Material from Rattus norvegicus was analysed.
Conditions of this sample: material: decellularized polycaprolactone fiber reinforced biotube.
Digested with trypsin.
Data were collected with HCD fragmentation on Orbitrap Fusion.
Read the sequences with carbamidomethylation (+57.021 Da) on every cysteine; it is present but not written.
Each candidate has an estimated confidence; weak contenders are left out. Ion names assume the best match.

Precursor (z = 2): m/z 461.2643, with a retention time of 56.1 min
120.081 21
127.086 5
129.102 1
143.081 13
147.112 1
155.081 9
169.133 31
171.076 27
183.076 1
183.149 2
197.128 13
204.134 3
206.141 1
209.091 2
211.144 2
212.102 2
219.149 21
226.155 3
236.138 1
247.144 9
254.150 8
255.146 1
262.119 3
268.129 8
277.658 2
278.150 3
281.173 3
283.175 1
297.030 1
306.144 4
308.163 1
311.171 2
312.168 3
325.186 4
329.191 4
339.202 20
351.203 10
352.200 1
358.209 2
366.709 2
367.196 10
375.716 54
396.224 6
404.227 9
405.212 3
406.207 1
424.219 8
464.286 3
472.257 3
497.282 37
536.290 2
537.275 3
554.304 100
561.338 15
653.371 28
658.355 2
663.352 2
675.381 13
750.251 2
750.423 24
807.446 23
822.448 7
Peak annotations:
imm. F 120.081
y1-18 129.102
y1 147.112
y2 204.134
a2 219.149
b2 247.144
y5^2 281.173
internal NPI 325.186
y3 351.203
internal PIF 358.209
y4 464.286
internal FNPI 472.257
y5 561.338
y6-17 658.355
y6 675.381
y7 822.448
Call: VFNPIFGK
Estimated probability: 98%
PTMs: none
Formula: C46H68N10O10
Error: +2.2 ppm
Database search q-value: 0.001
Observed mass: 920.514 Da
Specificity: one end was not made by the enzyme
Order not shown by the fragments: none